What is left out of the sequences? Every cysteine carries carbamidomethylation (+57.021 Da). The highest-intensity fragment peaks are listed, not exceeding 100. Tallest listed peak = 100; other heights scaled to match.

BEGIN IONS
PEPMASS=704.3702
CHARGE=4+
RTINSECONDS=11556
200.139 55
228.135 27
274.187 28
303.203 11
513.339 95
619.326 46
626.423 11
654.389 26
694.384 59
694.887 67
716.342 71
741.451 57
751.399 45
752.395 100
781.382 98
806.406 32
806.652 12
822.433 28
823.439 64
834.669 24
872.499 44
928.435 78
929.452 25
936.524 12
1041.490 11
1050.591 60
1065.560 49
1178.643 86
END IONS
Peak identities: 303.20 is y3, 513.34 is y5, 626.42 is y6, 741.45 is y7, 872.50 is y8, 716.34 is b5
Likeliest peptide: KNYFYPDLPKGYQISQMDLPIVGK, 90%
PTMs: none; Calculated mass: 2813.4462 Da; Precursor error: +1.9 ppm; Bonds covered: 6 of 23; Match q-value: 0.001; Protein's organism: Pseudomonas putida; Observed mass: 2813.452 Da

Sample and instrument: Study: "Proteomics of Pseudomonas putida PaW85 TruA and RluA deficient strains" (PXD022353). This one is from Pseudomonas putida KT2440. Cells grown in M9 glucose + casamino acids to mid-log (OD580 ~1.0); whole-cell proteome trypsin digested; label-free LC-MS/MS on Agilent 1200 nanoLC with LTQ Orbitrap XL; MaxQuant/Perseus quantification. Experimental condition: strain: PaW85 (KT2440 isogenic); material: whole cells; genotype: wild type; medium: M9 glucose + casamino acids; time: mid-log phase. For digestion, trypsin was used. MS used: LTQ Orbitrap XL.